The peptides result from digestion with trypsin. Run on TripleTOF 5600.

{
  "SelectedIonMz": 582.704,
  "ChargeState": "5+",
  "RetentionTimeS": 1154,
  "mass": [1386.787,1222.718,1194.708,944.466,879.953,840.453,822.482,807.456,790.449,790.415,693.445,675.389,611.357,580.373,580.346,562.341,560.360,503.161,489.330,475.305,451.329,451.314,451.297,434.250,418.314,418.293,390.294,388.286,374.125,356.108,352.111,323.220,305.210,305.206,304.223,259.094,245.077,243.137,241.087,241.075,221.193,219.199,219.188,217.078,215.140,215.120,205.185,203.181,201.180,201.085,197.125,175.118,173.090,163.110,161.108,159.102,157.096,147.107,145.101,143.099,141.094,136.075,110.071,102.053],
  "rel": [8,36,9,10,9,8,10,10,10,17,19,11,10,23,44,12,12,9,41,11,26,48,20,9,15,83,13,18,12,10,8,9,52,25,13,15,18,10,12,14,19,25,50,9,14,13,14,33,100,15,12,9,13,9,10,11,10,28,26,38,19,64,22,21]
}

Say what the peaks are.
102.053 -> Imm-E | 136.075 -> Imm-Y | 305.210 -> intact tag | 390.294 -> a_1 | 418.293 -> b_1 | 451.314 -> y_1 | 489.330 -> b_2 | 503.161 -> internal-EDEE | 560.360 -> b_3 | 562.341 -> y_2-H2O | 580.346 -> y_2 | 675.389 -> b_4 | 693.445 -> y_3 | 790.415 -> b_5 | 822.482 -> y_4 | 879.953 -> b_10++ | 944.466 -> b_11++ | 1222.718 -> b_6

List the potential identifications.
#1 (itraq8)-LAADDK(itraq8)YEDEEEAELEK(itraq8): near certain

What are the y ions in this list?
y1, y2, y3 and y4.

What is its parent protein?
Chalcone-flavonone isomerase family protein (Chi, G3LT02), residues 112 to 128; the same sequence is also encoded elsewhere (other genes: 1).

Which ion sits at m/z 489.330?
m/z 489.330, ion b_2, the first 2 residues (LA), charge 1+.